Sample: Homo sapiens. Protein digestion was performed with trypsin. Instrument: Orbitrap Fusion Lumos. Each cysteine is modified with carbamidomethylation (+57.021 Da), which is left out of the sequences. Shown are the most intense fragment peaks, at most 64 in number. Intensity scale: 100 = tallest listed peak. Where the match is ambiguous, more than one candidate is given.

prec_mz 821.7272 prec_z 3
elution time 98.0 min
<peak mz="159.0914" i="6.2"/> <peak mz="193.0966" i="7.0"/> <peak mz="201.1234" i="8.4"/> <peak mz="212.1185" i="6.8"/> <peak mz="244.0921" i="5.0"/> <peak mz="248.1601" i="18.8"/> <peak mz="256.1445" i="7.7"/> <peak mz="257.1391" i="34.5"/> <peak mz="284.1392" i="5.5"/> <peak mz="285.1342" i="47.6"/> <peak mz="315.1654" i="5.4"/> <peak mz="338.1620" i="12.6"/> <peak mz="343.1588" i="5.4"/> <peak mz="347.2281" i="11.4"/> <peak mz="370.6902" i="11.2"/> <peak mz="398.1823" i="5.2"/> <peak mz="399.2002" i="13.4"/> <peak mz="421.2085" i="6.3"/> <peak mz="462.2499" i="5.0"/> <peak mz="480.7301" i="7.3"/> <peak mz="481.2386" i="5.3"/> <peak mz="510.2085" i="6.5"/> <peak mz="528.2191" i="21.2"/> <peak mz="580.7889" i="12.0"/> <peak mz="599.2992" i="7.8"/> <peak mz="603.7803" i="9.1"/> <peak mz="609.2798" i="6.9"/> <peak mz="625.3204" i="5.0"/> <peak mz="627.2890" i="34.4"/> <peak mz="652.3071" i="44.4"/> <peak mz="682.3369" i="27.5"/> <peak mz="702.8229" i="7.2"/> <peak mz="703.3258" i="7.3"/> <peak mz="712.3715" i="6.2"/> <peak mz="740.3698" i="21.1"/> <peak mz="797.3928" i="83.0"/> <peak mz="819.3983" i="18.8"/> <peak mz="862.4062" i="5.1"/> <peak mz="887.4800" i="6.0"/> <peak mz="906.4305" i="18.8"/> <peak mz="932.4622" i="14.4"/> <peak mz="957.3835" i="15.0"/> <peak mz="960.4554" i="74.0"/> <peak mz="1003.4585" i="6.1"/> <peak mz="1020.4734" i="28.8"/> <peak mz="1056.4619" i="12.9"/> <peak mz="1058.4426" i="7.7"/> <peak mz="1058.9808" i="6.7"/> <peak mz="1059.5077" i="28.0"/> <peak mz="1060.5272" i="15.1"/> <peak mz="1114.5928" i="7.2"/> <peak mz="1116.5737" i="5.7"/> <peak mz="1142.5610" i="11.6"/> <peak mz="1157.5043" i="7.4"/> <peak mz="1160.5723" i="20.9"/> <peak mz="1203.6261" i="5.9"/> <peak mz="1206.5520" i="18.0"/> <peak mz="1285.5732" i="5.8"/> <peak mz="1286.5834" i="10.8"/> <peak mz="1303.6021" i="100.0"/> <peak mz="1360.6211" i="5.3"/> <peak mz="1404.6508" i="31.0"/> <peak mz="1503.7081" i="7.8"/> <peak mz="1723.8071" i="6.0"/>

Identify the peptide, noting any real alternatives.
HFAGDVLGYVTPWNSHGYDVTK
Confidence: 0.99

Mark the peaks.
- 1303.6021: y11+
- 797.3928: b8+
- 960.4554: b9+
- 285.1342: b2+
- 652.3071: y11++
- 257.1391: a2+
- 627.2890: b6+
- 1404.6508: y12+
- 1020.4734: y9+
- 682.3369: y6+
- 528.2191: b5+
- 740.3698: b7+
- 1160.5723: b11+
- 248.1601: y2+
- 906.4305: y8+
- 819.3983: y7+
- 1206.5520: y10+
- 932.4622: a9+
- 399.2002: b8++
- 338.1620: b3-H2O+
- 580.7889: b11++
- 1142.5610: b11-H2O+
- 347.2281: y3+
- 370.6902: b7++
- 1286.5834: y11-NH3+
- 603.7803: y10++
- 201.1234: int. VT
- 1503.7081: y13+
- 256.1445: int. PW-CO
- 480.7301: b9++
- 703.3258: y12++ M+1
- 702.8229: y12++
- 609.2798: b6-H2O+
- 1058.9808: b19++
- 510.2085: b5-H2O+
- 421.2085: int. GYVT
- 712.3715: a7+
- 159.0914: immonium W
- 1723.8071: y15+
- 284.1392: int. PW
- 343.1588: int. AGDV
- 398.1823: int. PWN
- 862.4062: y15++
- 244.0921: int. AGD
- 625.3204: y5+

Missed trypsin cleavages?
No missed cleavages.

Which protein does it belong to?
Chitinase domain-containing protein 1 (CHID1, Q9BWS9), residues 76 to 97.